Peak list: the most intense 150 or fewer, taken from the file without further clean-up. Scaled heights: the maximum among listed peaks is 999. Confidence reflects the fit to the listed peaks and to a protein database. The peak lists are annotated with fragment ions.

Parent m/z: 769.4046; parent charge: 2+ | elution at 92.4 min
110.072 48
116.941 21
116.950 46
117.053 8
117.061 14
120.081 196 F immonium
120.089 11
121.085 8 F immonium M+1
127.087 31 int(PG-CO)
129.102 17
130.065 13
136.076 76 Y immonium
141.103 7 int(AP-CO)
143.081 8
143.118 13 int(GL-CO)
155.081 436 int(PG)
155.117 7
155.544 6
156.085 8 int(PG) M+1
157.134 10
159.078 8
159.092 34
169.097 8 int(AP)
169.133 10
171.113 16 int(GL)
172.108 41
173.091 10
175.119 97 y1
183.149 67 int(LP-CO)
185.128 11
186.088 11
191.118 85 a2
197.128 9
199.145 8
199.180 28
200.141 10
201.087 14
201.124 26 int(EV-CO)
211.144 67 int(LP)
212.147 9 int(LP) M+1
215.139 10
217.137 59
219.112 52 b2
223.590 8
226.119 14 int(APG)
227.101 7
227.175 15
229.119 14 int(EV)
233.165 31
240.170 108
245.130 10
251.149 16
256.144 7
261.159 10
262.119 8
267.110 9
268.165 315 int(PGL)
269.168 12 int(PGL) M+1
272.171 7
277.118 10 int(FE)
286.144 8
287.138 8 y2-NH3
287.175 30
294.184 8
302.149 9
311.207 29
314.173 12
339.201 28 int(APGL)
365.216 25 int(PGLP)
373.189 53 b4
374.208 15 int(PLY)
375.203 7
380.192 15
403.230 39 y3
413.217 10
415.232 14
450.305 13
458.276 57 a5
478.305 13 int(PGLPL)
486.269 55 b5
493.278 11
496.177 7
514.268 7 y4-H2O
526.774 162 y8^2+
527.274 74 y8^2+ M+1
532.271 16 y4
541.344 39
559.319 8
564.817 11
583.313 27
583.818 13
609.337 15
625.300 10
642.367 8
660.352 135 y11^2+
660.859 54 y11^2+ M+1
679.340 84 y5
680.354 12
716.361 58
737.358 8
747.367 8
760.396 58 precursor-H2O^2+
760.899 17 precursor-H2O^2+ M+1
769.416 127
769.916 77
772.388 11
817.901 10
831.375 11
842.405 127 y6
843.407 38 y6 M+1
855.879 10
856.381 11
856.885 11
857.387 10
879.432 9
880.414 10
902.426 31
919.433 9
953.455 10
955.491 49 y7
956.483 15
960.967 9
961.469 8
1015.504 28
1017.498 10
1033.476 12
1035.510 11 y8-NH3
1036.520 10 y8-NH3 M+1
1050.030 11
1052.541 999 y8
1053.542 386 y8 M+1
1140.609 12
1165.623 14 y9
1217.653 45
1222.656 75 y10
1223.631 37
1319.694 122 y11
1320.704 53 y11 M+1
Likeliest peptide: FAPGLPLYFEVER - near certain, 99%
Mods: none
Monoisotopic mass: 1536.7977 Da
Precursor error: -2.0 ppm
Bond coverage: 10 of 12
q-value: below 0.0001
Protein match: Glyoxalase/bleomycin resistance protein/dioxygenase (Pden_3863, A1B8T5)
Neutral mass: 1536.795 Da
Order taken from the database: F1-A2, V11-E12

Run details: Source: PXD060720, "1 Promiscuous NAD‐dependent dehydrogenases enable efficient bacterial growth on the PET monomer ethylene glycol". Source species: Paracoccus denitrificans SD1. The study asks which enzymes let Paracoccus denitrificans grow on the PET monomer ethylene glycol. Label-free whole-cell proteomics compared cells grown on ethylene glycol with cells grown on glyoxylate, and also profiled laboratory-evolved strains grown on ethylene glycol. Experimental condition: material: cells. Digestion: trypsin. The fragmentation method was HCD, and the measurements were made on Orbitrap Exploris 480.